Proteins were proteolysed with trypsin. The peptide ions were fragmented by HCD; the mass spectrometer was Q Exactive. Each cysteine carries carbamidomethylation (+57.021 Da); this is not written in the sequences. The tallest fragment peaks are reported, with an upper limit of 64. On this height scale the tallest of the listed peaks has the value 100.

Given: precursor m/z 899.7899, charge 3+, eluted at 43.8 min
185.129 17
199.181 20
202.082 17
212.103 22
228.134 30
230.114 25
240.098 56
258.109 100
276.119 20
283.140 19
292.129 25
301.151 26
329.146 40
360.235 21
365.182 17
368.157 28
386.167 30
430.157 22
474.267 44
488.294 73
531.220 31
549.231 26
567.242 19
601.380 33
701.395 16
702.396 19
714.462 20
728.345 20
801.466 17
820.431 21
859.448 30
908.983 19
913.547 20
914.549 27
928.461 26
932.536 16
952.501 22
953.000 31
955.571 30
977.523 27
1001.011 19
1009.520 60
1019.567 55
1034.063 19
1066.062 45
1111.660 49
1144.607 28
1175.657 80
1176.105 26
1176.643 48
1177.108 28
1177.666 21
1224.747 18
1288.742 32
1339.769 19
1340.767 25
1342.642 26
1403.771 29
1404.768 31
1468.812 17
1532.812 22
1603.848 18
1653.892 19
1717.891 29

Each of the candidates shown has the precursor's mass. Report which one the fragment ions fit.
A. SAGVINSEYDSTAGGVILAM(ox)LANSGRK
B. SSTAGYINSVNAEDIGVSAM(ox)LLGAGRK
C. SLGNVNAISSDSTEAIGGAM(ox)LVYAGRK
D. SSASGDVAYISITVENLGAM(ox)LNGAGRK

It's B: SSTAGYINSVNAEDIGVSAM(ox)LLGAGRK. Ion types: b and y; matched: 2 for A, 20 for B, 2 for C and 2 for D.

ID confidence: 0.99
Ion assignments:
b3-H2O	258.11
y12	1175.66
y5	488.29
y20 2+	1009.52
y10	1019.57
y12-CH4SO	1111.66
y21 2+	1066.06
b4-H2O	329.15
y6	601.38
y13	1288.74
y14 M+1	1404.77
y19 2+ M+1	953.00
b5-H2O	386.17
y17 2+	859.45
internal IN	228.13
y10-CH4SO	955.57
y17	1717.89
y14	1403.77
y20-CH4SO 2+	977.52
b6-H2O	549.23
y23 2+	1176.11
internal NSV	301.15
internal AGY	292.13
internal TAG	230.11
y14-CH4SO M+1	1340.77
y19 2+	952.50
internal TAG-H2O	212.10
y15	1532.81
internal NAED	430.16
y3	360.24
b3	276.12
y7	714.46
b6	567.24
y14-CH4SO	1339.77
y21-CH4SO 2+	1034.06
y20-NH3 2+	1001.01
y17-CH4SO	1653.89
y18 2+	908.98
internal NSV-H2O	283.14
y13-CH4SO	1224.75
y16	1603.85
y15-CH4SO	1468.81
internal NS	202.08
y9	932.54